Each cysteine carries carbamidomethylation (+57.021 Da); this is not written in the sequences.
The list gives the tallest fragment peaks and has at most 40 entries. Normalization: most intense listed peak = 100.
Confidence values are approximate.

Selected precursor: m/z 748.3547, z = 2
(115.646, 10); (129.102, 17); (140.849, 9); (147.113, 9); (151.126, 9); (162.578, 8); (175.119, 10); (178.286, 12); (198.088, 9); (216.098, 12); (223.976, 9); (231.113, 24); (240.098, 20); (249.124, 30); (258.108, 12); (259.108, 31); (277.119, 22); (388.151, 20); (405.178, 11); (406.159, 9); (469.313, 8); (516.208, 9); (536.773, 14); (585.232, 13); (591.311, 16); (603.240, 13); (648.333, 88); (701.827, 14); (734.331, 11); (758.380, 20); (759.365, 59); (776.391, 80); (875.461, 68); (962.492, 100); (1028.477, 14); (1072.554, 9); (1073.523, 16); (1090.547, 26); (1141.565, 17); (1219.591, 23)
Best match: EFEQSVQGGSQTAK - 99%
Monoisotopic mass: 1494.6951 Da | Share of listed intensity explained: 81% | Bond coverage: 8 of 13 | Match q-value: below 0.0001 | Source protein: FYVE, RhoGEF and PH domain-containing protein 5 (FGD5, Q6ZNL6) | Position in protein: 1020-1033 | Protein's organism: Homo sapiens | Measured neutral mass: 1494.695 Da | Residues the ladder does not order: E1-F2, G9-A13
Identified fragments: 129.102 is y1-H2O, 147.113 is y1, 198.088 is internal-QS-H2O, 216.098 is internal-QS, 240.098 is internal-EQ-H2O, 249.124 is a2, 258.108 is internal-EQ, 259.108 is b2-H2O, 277.119 is b2, 388.151 is b3-H2O, 405.178 is internal-FEQ, 406.159 is b3, 516.208 is b4-H2O, 536.773 is y11-H2O++, 591.311 is y6, 603.240 is b5-H2O, 648.333 is y7, 758.380 is y8-H2O, 759.365 is y8-NH3, 776.391 is y8, 875.461 is y9, 962.492 is y10, 1073.523 is y11-NH3, 1090.547 is y11, 1219.591 is y12

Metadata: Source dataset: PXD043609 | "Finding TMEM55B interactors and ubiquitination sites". Sample source (organism): Homo sapiens. Digestion of the proteins employed trypsin. Mass spectrometer: Orbitrap Fusion Lumos. Fragmentation method: HCD.